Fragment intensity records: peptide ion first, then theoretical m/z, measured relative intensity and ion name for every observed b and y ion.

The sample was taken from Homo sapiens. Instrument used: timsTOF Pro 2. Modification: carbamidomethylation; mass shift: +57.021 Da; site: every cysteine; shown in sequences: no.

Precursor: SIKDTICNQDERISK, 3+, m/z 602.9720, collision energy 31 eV
329.692 461 b6++
374.203 574 y6++
438.233 587 y7++
444.245 502 b4
495.254 457 y8++
503.330 470 y4
530.758 546 b9++
545.293 314 b5
575.269 591 y9++
631.812 121 y10++
632.373 331 y5
658.377 345 b6
682.335 985 y11++
730.844 399 b12++
739.849 847 y12++
747.400 479 y6
803.896 999 y13++
818.408 229 b7
830.902 421 b14++
860.438 376 y14++
875.458 461 y7
932.451 340 b8
989.501 533 y8
1060.509 331 b9
1149.532 273 y9
1175.536 435 b10

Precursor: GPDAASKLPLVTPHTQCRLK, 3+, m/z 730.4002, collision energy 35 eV
412.183 593 b5
499.215 743 b6
520.277 999 y8++
570.801 506 y9++
576.329 362 y4
627.310 368 b7
704.387 580 y5
725.403 805 y12++
740.394 793 b8
805.435 262 y6
845.993 281 y14++
887.451 306 b17++
889.509 587 y15++
950.531 593 b10
1039.547 343 y8
1049.599 281 b11
1150.647 562 b12
1239.663 418 y10

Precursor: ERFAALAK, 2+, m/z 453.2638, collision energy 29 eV
218.150 374 y2
331.234 458 y3
402.271 449 y4
433.219 678 b3
504.257 726 b4
575.294 999 b5
688.378 805 b6
759.415 678 b7
776.478 44 y7

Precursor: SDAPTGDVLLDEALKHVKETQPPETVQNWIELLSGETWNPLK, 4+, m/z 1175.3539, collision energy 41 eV
260.197 406 y2
357.250 612 y3
471.293 322 y4
657.372 586 y5
758.420 470 y6
887.462 400 y7
944.484 999 y8
945.502 574 b18++
1031.516 419 y9
1060.547 567 b20++
1124.576 438 b21++
1144.600 574 y10
1177.605 606 y20++
1386.726 219 y12
1499.810 342 y13

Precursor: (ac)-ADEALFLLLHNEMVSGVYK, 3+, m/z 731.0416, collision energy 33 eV
229.082 246 b2
358.124 257 b3
429.162 999 b4
466.266 202 y4
542.246 175 b5
553.298 227 y5
582.279 264 y10++
583.316 124 b10++
638.821 411 y11++
652.366 232 y6
689.314 287 b6
695.363 271 y12++
704.859 239 b12++
751.905 96 y13++
783.407 163 y7
802.398 266 b7
825.440 597 y14++
881.982 418 y15++
912.450 90 y8
917.500 115 y16++
982.021 48 y17++
1023.006 156 b18++
1026.492 411 y9
1039.535 243 y18++
1163.551 115 y10
1165.625 165 b10
1408.711 161 b12

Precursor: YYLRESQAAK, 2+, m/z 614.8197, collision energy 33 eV
289.187 723 y3
327.134 847 b2
417.246 517 y4
440.218 344 b3
504.278 572 y5
596.319 606 b4
633.320 765 y6
725.362 579 b5
789.421 999 y7
812.394 338 b6
902.505 909 y8
940.452 434 b7
1011.489 593 b8
1082.526 882 b9

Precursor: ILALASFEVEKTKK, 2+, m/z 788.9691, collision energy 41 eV
227.175 660 b2
275.208 613 y2
298.213 999 b3
376.255 819 y3
411.297 386 b4
482.334 544 b5
504.350 481 y4
569.366 671 b6
633.393 830 y5
732.461 233 y6
845.477 296 b8
861.504 285 y7
1008.572 169 y8
1073.588 656 b10
1095.604 587 y9
1166.642 481 y10
1279.726 264 y11
1350.763 111 y12